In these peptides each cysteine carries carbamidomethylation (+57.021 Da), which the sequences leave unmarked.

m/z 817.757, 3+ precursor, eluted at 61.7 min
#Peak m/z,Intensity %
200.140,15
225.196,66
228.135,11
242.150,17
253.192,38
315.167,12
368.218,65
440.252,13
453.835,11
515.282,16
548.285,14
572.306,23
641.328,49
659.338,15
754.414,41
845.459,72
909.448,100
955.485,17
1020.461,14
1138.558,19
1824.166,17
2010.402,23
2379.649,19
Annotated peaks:
- y8, 909.45
- y10, 1138.56
- b2, 253.19
- b3, 368.22
- b4, 515.28
- b5, 572.31
- b6, 659.34
- y5-64, 548.29
- b6-18, 641.33
- b7-18, 754.41
- b9-18, 955.49
- a2, 225.20
- int. NL-28, 200.14
- int. NL, 228.14
- int. LQ, 242.15
- int. LSN, 315.17
Top candidate: (+26.02)-LLDFGSLSNLQVTQPTVGM(+15.99)NFK (confidence 0.40)
Precursor neutral mass: 2450.249 Da

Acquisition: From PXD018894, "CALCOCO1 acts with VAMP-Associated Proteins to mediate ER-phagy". Sample from Homo sapiens. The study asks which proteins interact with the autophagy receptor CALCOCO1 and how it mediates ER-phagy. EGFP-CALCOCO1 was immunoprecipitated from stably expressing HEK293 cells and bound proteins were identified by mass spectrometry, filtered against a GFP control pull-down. Sample conditions: strain: Flp-In T-REx HEK293; material: cell lysate; genotype: stable expression of EGFP-CALCOCO1; treatment: bait: EGFP-CALCOCO1; extract: GFP immunoprecipitate. The digesting enzyme was trypsin. How were the spectra acquired? On Q Exactive, using HCD.